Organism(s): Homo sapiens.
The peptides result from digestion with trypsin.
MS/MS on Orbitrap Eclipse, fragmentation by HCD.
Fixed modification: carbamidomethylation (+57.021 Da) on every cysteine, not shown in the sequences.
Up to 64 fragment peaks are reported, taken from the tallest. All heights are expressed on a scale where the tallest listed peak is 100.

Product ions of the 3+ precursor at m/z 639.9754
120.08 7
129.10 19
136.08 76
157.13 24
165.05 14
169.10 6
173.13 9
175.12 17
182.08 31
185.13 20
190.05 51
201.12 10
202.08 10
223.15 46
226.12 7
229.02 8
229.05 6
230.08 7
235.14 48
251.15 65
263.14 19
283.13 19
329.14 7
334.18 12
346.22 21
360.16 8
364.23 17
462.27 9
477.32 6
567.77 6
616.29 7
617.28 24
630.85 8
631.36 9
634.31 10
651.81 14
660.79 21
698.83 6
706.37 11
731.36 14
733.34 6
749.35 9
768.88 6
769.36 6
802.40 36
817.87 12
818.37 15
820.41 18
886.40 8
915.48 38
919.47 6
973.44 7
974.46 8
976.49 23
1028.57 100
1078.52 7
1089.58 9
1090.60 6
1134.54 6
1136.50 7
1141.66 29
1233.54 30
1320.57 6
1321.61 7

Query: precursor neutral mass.
It comes to 1916.904 Da, via (m/z − 1.00728) × 3.

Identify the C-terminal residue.
Arginine, i.e. R.

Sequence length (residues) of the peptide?
Residues: 18.

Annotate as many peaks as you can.
* 175.12 = y1
* 462.27 = y4
* 634.31 = y6
* 749.35 = y7
* 886.40 = y8
* 973.44 = y9
* 1136.50 = y10
* 1233.54 = y11
* 617.28 = y11^2
* 1320.57 = y12
* 660.79 = y12^2
* 817.87 = y15^2
* 185.13 = b2
* 616.29 = y6-18
* 157.13 = a2
* 136.08 = Y immonium

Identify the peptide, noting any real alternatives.
ALVSNLSPYSHDGDSLSR (90%)

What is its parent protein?
Membrane-associated phosphatidylinositol transfer protein 1 (PITPNM1, O00562), residues 491 to 508.